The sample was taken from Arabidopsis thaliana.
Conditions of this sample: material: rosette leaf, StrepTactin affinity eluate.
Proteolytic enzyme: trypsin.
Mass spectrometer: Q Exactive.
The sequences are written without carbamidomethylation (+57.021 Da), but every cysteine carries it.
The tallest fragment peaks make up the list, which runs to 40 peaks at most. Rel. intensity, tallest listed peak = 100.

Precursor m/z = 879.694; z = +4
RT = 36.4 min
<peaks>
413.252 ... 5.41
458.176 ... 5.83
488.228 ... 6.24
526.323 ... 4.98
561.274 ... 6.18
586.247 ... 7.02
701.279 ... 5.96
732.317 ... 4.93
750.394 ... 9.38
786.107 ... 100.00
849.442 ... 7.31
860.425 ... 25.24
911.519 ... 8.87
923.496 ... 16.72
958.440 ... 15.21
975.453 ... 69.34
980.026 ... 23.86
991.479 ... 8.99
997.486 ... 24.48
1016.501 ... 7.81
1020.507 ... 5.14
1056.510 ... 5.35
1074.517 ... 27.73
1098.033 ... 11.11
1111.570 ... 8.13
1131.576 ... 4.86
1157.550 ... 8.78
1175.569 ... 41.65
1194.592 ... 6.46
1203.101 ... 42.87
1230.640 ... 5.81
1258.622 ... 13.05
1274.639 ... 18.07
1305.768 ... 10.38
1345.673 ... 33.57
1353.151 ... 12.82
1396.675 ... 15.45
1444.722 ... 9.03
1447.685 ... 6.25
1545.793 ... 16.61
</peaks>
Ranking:
#1 LAIIDPTSGDQPLYNEDKTVAVTVN[Deamidated]GEIYNHK: fairly confident
Molecular formula: C155H243N39O54 | Calculated mass: 3514.7468 Da | Share of listed intensity explained: 64% | Cleavages seen: 15 of 31 | Measured neutral mass: 3514.747 Da | Residues whose order the peaks leave open: L1-D5, P6-T7, G9-Q11, P12-L13, N15-K18, G26-I28, Y29-K32
Ion assignments: y8++ at 488.228, b5 at 526.323, y4 at 561.274, internal-PTSGDQ at 586.247, internal-PLYNED at 732.317, y7 at 860.425, y8 at 975.453, y27+++ at 997.486, y18++ at 1016.501, y9-H2O at 1056.510, y9 at 1074.517, y19++ at 1098.033, b11 at 1111.570, y10-H2O at 1157.550, y10 at 1175.569, y21-NH3++ at 1194.592, y21++ at 1203.101, y22-NH3++ at 1258.622, y11 at 1274.639, y12 at 1345.673, y24++ at 1353.151, y25++ at 1396.675, y13 at 1444.722, y14 at 1545.793